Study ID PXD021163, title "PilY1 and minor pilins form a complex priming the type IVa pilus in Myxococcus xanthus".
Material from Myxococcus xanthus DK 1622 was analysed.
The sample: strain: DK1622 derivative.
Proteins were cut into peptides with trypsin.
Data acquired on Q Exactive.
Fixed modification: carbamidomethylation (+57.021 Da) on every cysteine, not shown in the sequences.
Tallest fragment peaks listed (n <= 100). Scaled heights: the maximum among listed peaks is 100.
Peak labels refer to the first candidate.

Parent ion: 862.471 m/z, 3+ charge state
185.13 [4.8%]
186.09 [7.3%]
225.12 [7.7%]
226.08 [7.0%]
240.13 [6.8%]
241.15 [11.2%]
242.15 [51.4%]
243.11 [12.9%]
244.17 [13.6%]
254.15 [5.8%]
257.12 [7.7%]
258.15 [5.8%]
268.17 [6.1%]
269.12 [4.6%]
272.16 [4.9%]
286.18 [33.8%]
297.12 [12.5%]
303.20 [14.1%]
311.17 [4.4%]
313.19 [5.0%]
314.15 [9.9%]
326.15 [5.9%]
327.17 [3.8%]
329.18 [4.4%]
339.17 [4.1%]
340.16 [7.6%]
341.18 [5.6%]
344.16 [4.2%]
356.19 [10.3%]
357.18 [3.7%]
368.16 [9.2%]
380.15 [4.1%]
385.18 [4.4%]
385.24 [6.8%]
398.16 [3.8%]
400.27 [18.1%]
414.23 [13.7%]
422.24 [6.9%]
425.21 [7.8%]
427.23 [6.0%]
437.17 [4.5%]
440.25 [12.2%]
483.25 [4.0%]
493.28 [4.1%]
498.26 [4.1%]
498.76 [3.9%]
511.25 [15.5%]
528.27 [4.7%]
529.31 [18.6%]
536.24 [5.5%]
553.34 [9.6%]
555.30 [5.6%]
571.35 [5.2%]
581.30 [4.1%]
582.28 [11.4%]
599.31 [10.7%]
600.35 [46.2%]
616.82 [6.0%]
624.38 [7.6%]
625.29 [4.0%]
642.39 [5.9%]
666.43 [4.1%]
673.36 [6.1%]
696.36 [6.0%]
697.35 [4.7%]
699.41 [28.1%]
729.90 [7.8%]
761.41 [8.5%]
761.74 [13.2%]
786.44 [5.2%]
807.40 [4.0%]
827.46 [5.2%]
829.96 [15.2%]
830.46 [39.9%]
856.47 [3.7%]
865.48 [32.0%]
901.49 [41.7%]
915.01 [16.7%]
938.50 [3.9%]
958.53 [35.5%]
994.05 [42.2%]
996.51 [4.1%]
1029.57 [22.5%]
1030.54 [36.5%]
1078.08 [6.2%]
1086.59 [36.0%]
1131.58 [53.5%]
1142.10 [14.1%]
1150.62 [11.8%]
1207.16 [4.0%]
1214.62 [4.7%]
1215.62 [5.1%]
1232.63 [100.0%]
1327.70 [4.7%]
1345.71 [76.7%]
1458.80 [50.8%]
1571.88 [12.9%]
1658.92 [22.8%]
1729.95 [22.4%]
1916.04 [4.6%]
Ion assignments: [(185.13, "int AL"), (186.09, "int NA"), (240.13, "int ASV-H2O"), (242.15, "int LQ"), (243.11, "int QN"), (244.17, "y2"), (254.15, "int ASL-H2O"), (257.12, "int NAA"), (258.15, "int ASV"), (268.17, "b3-H2O"), (272.16, "int ASL"), (286.18, "b3"), (313.19, "int ALQ"), (314.15, "int QNA"), (329.18, "int AASV"), (344.16, "int NAAS"), (356.19, "int LQN"), (385.18, "int QNAA"), (385.24, "int ASLL"), (400.27, "y3"), (414.23, "b4"), (427.23, "int ALQN"), (511.25, "b5-NH3"), (528.27, "b5"), (529.31, "y4"), (581.30, "b6-H2O"), (582.28, "b6-NH3"), (599.31, "b6"), (600.35, "y5"), (616.82, "y11++"), (673.36, "y12++"), (699.41, "y6"), (729.90, "y13++"), (786.44, "y14++"), (829.96, "y15++"), (830.46, "y7"), (856.47, "precursor-H2O+++"), (865.48, "y16++"), (901.49, "y8"), (915.01, "y17++"), (958.53, "y18++"), (994.05, "y19++"), (996.51, "b11-H2O"), (1029.57, "y20++"), (1030.54, "y9"), (1078.08, "y21-NH3++"), (1086.59, "y21++"), (1131.58, "y10"), (1142.10, "y22-NH3++"), (1150.62, "y22++"), (1207.16, "y23++"), (1214.62, "y11-H2O"), (1215.62, "y11-H2O isotope"), (1232.63, "y11"), (1327.70, "y12-H2O"), (1345.71, "y12"), (1458.80, "y13"), (1571.88, "y14"), (1658.92, "y15"), (1729.95, "y16"), (1916.04, "y18")]
Top candidate: TALQNAASVASLLLTTEAMVAERPK (99%)
Modifications: none; Intensity explained: 82%; Backbone bonds with an ion: 22 of 24; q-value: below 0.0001; Protein: Chaperonin GroEL 1 (groEL1, Q1D3Y5); Organism: Myxococcus xanthus; Neutral mass: 2584.391 Da; Residues whose order the peaks leave open: T1-A2, P24-K25